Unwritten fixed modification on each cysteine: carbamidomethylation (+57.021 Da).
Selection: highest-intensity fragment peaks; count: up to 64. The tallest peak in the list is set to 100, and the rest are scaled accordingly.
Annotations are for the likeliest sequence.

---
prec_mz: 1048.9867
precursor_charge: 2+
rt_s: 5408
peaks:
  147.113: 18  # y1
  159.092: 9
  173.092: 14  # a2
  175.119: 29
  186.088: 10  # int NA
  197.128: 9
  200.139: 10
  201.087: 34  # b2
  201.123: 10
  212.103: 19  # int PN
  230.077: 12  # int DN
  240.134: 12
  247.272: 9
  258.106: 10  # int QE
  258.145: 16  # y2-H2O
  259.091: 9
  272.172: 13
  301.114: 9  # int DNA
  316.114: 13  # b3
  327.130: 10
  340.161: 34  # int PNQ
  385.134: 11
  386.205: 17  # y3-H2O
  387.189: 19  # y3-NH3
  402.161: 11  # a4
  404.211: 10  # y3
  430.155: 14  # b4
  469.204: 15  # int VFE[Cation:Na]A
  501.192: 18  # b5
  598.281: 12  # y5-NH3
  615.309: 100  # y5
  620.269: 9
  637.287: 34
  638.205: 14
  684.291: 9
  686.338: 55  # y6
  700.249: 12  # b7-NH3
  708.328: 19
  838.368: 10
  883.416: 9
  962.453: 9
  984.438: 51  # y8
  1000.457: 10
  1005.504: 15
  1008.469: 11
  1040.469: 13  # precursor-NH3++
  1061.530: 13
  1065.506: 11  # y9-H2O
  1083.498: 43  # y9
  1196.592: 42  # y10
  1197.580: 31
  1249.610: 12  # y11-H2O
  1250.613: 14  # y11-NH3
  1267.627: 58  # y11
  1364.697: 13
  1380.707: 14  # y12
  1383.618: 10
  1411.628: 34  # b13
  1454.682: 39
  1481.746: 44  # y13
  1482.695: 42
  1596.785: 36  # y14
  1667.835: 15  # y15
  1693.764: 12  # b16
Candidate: AEDNADTLALVFEAPNQEK with a sodium ion in place of a proton (+21.982 Da) (unlocalised) 0.90
Protein match: Proliferating cell nuclear antigen (PCNA, P12004); Observed mass: 2095.959 Da

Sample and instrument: Derived from Homo sapiens. Digestion enzyme: trypsin. Setup: Q Exactive, HCD.